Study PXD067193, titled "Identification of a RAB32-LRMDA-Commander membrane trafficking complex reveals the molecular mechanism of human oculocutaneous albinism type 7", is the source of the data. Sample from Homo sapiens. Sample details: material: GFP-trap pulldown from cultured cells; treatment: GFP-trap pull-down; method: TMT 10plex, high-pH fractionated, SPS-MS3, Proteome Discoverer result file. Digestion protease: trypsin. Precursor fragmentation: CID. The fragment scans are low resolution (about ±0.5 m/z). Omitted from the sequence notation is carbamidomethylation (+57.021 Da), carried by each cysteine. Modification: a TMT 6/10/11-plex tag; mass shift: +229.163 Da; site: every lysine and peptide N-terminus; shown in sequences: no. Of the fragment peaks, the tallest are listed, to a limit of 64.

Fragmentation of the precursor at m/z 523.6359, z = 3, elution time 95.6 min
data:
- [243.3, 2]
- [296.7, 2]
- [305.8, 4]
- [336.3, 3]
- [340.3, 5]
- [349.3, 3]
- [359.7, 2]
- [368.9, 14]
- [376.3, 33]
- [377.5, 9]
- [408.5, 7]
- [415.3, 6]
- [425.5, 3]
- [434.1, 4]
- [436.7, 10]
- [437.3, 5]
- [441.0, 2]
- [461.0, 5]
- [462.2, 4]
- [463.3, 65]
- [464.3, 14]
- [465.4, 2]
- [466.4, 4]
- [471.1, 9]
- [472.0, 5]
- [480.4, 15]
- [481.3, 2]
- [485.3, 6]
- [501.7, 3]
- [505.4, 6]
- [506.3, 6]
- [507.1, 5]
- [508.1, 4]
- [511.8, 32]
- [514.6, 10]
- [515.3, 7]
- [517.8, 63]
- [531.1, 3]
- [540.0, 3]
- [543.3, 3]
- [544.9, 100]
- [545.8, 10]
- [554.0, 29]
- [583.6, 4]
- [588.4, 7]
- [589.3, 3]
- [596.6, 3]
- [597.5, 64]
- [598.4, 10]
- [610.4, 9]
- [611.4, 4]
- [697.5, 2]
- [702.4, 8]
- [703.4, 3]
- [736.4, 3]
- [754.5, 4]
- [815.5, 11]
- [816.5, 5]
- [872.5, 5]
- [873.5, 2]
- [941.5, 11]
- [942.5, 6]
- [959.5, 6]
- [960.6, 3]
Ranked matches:
- ETELLGSFSK 99%
PTMs: only the fixed ones
Formula: C65[13C]8H119N13[15N]2O22
Theoretical neutral mass: 1567.8863 Da
Mass error: -0.3 ppm
Share of listed intensity explained: 71%
Cleavages seen: 6 of 9
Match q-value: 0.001
Protein match: Protein diaphanous homolog 3 (DIAPH3, Q9NSV4)
Position in protein: 1167-1176
Organism: Homo sapiens
Precursor neutral mass: 1567.886 Da
Order taken from the database: E1-L4
Identified fragments: y5-H2O(2+) = 368.9 | y1 = 376.3 | y1+i = 377.5 | b6(2+) = 436.7 | y2 = 463.3 | y2+i = 464.3 | b7(2+) = 480.4 | precursor-H2O(3+) = 517.8 | b8-H2O(2+) = 544.9 | b8(2+) = 554.0 | b9(2+) = 597.5 | y3 = 610.4 | y3+i = 611.4 | y4 = 697.5 | b4 = 702.4 | b4+i = 703.4 | y5 = 754.5 | b5 = 815.5 | b5+i = 816.5 | b6 = 872.5 | b6+i = 873.5 | b7-H2O = 941.5 | b7-H2O+i = 942.5 | b7 = 959.5 | b7+i = 960.6